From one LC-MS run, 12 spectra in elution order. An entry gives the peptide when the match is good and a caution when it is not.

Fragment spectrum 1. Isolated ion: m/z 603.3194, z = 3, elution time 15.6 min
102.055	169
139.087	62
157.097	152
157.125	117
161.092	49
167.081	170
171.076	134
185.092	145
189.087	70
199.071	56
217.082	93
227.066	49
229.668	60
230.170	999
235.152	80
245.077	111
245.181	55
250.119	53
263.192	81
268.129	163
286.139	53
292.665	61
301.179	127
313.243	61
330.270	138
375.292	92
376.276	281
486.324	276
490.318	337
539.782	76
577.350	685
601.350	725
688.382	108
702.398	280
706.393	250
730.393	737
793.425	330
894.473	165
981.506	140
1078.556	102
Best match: K(+229.16)QDEPSTSESNK(+229.16)
How sure: 90%
Not ruled out: (+229.16)-KQDEPSTSESNK(+229.16) - 10%
Positional isomers that this scan does not fully resolve.
Mass error: -0.1 ppm | Protein's organism: Rattus norvegicus
Identified fragments, assuming the first:
102.055  immonium E
157.097  int(PS-28)
161.092  int(ST-28)
167.081  int(PS-18)
171.076  int(ST-18)
185.092  int(PS)
189.087  int(ST)
199.071  int(SE-18)
217.082  int(SE)
227.066  int(DE-18)
230.170  intact tag
235.152  b2-17^2+
245.077  int(DE)
268.129  int(PST-18)
286.139  int(PST)
292.665  b3-17^2+
301.179  b3^2+
330.270  a1
376.276  y1
486.324  b2
490.318  y2
539.782  y8^2+
577.350  y3
601.350  b3
688.382  y4-18
702.398  a4
706.393  y4
730.393  b4
793.425  y5
894.473  y6
981.506  y7
1078.556  y8

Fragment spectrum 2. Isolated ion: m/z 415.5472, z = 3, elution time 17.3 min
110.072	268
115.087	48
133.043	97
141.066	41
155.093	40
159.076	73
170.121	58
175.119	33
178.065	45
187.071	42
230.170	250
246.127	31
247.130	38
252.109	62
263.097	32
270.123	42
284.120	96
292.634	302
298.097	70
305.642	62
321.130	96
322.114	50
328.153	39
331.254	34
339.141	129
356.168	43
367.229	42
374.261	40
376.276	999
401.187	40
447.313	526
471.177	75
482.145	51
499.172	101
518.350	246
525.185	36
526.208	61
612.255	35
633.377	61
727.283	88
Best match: SNHC(+57.02)LDAAK(+229.16)
How sure: 99%
Mass error: +1.3 ppm
Identified fragments:
110.072  immonium H
133.043  immonium C(cam)
159.076  int(DA-28)
187.071  int(DA)
230.170  intact tag
252.109  int(NH)
298.097  int(HC(+57.02))
321.130  b3-18
322.114  b3-17
339.141  b3
376.276  y1
447.313  y2
471.177  a4
482.145  b4-17
499.172  b4
518.350  y3
526.208  int(HC(+57.02)LD)
612.255  b5
633.377  y4
727.283  b6

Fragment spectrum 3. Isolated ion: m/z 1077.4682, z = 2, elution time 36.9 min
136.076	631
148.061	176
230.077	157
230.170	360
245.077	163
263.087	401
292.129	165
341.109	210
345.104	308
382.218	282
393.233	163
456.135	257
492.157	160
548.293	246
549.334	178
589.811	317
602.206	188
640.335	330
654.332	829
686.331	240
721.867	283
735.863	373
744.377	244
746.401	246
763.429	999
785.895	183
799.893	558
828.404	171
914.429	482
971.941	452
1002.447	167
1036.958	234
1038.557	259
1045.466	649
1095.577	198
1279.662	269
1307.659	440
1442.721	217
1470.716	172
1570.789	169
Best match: (+229.16)-YRVDFQGM(+15.99)EYQGGDDE
How sure: 99%
Mass error: +0.4 ppm | Protein's organism: Rattus norvegicus | Peptide ends: one end was not made by the enzyme
Identified fragments:
136.076  immonium Y
148.061  y1
230.077  int(GGD)
230.170  intact tag
245.077  y2-18
263.087  y2
345.104  int(GGDD)
393.233  b1
492.157  y5
549.334  b2
602.206  y6-18
686.331  b9^2+
746.401  b4-17
763.429  b4
1038.557  b6
1045.466  precursor-64^2+
1095.577  b7
1307.659  b9-64
1470.716  b10-64

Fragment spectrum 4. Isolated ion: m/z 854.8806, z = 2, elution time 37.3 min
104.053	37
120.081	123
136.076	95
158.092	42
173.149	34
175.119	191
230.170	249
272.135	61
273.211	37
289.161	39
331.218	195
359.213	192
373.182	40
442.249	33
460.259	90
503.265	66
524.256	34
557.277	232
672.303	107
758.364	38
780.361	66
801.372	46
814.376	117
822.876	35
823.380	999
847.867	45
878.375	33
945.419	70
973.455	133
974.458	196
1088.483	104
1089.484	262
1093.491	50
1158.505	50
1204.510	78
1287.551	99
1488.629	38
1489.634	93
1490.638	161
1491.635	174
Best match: (+229.16)-EM(+15.99)N(+0.98)DAAMFYTNR
How sure: 99%
Mass error: +1.8 ppm | Protein's organism: Rattus norvegicus
Identified fragments:
104.053  immonium M
120.081  immonium F
136.076  immonium Y
158.092  y1-17
175.119  y1
230.170  intact tag
272.135  y2-17
289.161  y2
331.218  a1
359.213  b1
373.182  y3-17
442.249  b2-64
557.277  b3-64
672.303  b4-64
814.376  b6-64
822.876  precursor-64^2+
878.375  b6
945.419  b7-64
973.455  y8
1088.483  y9

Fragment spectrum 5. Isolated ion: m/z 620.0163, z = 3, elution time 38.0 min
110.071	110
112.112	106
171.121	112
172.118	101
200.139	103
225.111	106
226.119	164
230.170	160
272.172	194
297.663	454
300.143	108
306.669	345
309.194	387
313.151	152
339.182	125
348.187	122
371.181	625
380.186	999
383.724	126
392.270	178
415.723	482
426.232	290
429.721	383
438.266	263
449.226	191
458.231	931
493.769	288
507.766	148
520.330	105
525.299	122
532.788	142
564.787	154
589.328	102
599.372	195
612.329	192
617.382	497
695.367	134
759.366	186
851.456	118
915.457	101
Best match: (+229.16)-AHSSM(+15.99)VGVNLP(+15.99)QK(+229.16)
How sure: 55%
Identified fragments:
110.071  immonium H
230.170  intact tag
297.663  b4-18^2+
306.669  b4^2+
309.194  y3^2+
371.181  b5-18^2+
380.186  b5^2+
429.721  b6^2+
438.266  b2
449.226  b7-18^2+
458.231  b7^2+
507.766  b8^2+
525.299  b3
564.787  b9^2+
599.372  y3-18
612.329  b4
617.382  y3
695.367  b5-64
759.366  b5
851.456  b7-64
915.457  b7

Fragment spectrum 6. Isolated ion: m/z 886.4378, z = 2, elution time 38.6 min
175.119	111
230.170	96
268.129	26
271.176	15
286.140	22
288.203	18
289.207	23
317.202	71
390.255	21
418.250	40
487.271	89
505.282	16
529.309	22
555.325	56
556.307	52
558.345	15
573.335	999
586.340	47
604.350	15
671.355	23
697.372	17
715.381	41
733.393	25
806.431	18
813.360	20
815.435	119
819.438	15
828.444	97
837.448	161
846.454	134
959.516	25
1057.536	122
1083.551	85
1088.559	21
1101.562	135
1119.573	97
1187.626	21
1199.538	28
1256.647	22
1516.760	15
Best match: (+229.16)-STS(+79.97)VELTGDPSTIR
How sure: 99%
Mass error: +0.4 ppm | Protein's organism: Rattus norvegicus
Identified fragments:
175.119  y1
230.170  intact tag
268.129  int(PST-18)
271.176  y2-17
286.140  int(PST)
288.203  y2
289.207  a1
317.202  b1
390.255  a2
418.250  b2
487.271  b3-98
555.325  y5-18
556.307  y5-17
573.335  y5
586.340  b4-98
715.381  b5-98
813.360  b5
837.448  precursor-98^2+
959.516  y9
1088.559  y10
1101.562  b9-98
1187.626  y11
1199.538  b9
1256.647  y12-98

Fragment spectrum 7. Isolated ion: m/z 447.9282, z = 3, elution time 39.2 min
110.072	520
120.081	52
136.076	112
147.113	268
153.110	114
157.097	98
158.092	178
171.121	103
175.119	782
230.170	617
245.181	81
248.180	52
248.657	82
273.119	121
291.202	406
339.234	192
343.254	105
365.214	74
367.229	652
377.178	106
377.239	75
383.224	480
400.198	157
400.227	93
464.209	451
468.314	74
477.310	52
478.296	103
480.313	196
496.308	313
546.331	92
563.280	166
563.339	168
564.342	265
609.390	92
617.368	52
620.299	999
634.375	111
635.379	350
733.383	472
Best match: (+229.16)-H(+15.99)LIIGVSSDR
How sure: 75%
Identified fragments:
110.072  immonium H
157.097  int(GV)
158.092  y1-17
175.119  y1
230.170  intact tag
248.657  b2^2+
273.119  y2-17
377.178  y3
383.224  b1
464.209  y4
468.314  a2
478.296  b2-18
496.308  b2
563.280  y5
609.390  b3
620.299  y6
733.383  y7

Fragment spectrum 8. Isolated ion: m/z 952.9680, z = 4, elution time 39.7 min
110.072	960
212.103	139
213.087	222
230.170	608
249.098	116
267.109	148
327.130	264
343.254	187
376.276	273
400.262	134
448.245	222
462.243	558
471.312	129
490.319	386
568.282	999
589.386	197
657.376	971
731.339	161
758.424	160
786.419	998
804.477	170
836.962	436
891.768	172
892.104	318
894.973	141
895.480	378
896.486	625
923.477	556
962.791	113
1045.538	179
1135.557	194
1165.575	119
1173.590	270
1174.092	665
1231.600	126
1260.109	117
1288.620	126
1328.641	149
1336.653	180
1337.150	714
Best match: (+229.16)-LQADEHPDPGGN(+0.98)GAETAEDNRVQELESQVNK(+229.16) as its M+2 isotope
How sure: 90%
Identified fragments:
110.072  immonium H
212.103  int(PGG)
213.087  int(PD)
230.170  intact tag
249.098  int(EH-18)
267.109  int(EH)
327.130  int(DPGG)
343.254  b1
376.276  y1
462.243  b6^2+
471.312  b2
490.319  y2
568.282  b8^2+
589.386  y3
657.376  b4
731.339  b12^2+
758.424  a5
786.419  b5
804.477  y5
836.962  y12^2+
895.480  a6
896.486  a6 isotope
923.477  b6
1135.557  b8
1173.590  y19^2+
1174.092  y19^2+ isotope
1328.641  b11-18
1336.653  y23^2+
1337.150  y23^2+ isotope

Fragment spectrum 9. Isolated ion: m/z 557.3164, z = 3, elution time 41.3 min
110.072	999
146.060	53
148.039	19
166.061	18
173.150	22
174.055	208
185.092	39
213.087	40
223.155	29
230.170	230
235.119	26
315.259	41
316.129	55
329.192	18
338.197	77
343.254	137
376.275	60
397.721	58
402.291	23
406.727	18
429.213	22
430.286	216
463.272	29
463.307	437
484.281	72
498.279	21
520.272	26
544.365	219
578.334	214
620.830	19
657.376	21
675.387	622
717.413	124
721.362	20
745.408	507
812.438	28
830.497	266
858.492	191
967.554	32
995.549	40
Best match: (+229.16)-LSPW(+31.99)IHPDSK(+229.16)
How sure: 90%
Mass error: +2.0 ppm
Identified fragments:
110.072  immonium H
185.092  int(SP)
213.087  int(PD)
223.155  y2-18^2+
230.170  intact tag
235.119  int(HP)
315.259  a1
316.129  int(PW(+31.99))
329.192  y4-18^2+
338.197  y4^2+
343.254  b1
376.275  y1
397.721  y5-18^2+
402.291  a2
406.727  y5^2+
429.213  int(PW(+31.99)I)
430.286  b2
463.272  y6^2+
463.307  y2
498.279  b6^2+
578.334  y3
620.830  y8^2+
657.376  y4-18
675.387  y4
717.413  a4
745.408  b4
830.497  a5
858.492  b5
967.554  a6
995.549  b6

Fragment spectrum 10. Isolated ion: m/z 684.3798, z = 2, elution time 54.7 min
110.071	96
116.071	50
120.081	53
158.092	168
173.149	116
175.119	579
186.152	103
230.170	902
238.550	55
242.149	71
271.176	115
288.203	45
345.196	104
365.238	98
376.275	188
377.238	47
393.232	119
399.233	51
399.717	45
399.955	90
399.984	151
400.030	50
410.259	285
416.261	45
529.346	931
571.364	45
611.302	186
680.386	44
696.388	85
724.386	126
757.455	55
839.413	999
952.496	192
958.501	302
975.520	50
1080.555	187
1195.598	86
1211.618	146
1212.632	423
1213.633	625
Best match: (+229.16)-YW(+31.99)IDIQLR
How sure: 90%
Mass error: +0.2 ppm | Protein's organism: Rattus norvegicus
Identified fragments:
158.092  y1-17
175.119  y1
230.170  intact tag
242.149  int(IQ)
271.176  y2-17
288.203  y2
365.238  a1
393.232  b1
399.233  y3-17
416.261  y3
529.346  y4
611.302  b2
696.388  a3
724.386  b3
757.455  y6
839.413  b4
952.496  b5
958.501  y7-17
975.520  y7
1080.555  b6

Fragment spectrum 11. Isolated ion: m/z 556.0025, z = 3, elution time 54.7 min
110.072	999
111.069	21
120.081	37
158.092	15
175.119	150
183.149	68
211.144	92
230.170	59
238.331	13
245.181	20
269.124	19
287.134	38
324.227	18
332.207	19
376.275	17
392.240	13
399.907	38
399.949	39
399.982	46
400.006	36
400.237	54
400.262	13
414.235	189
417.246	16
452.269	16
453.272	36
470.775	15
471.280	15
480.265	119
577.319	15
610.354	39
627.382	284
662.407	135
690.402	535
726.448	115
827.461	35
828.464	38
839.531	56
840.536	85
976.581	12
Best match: no reliable match

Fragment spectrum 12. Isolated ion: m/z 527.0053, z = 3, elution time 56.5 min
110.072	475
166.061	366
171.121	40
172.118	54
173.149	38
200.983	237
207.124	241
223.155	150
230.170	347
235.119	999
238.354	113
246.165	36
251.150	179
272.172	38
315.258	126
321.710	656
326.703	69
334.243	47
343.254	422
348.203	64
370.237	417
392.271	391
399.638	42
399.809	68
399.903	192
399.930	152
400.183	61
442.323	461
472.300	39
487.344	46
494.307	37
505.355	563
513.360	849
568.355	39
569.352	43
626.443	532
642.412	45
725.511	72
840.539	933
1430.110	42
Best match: no confident match

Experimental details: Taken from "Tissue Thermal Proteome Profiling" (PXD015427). The sample was prepared from Rattus norvegicus. Proteins were subjected to digestion with trypsin. Fragmentation: HCD; instrument: Q Exactive.